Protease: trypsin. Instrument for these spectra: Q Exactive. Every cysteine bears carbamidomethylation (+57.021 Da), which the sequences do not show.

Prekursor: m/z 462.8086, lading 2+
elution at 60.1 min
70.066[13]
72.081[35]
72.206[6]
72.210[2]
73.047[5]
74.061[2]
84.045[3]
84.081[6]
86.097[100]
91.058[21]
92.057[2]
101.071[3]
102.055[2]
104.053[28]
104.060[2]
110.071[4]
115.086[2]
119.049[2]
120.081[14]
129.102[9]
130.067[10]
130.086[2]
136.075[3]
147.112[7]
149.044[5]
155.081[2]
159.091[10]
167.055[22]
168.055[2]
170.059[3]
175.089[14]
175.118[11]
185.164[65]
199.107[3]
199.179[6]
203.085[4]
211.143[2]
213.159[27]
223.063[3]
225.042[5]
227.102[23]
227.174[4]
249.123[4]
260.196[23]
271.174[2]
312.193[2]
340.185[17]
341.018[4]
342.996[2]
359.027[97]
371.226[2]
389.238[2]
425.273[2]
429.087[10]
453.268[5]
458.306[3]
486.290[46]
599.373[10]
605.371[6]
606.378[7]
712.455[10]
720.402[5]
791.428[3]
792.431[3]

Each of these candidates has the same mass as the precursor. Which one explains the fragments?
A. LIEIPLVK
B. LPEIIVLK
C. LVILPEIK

C. Count of matched b and y ions: 2 for A, 5 for B and 7 for C.

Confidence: very high
Peak assignments: 70.066 (imm P), 72.081 (imm V), 84.045 (imm E-H2O), 84.081 (imm K-NH3), 86.097 (imm L/I), 102.055 (imm E), 129.102 (y1-H2O), 130.086 (y1-NH3), 147.112 (y1), 185.164 (a2), 199.107 (internal PE-CO), 199.179 (internal IL-CO), 211.143 (internal LP), 213.159 (b2), 227.102 (internal PE), 227.174 (internal IL), 260.196 (y2), 340.185 (internal LPE), 371.226 (y3-H2O), 389.238 (y3), 453.268 (internal ILPE), 486.290 (y4), 599.373 (y5), 712.455 (y6)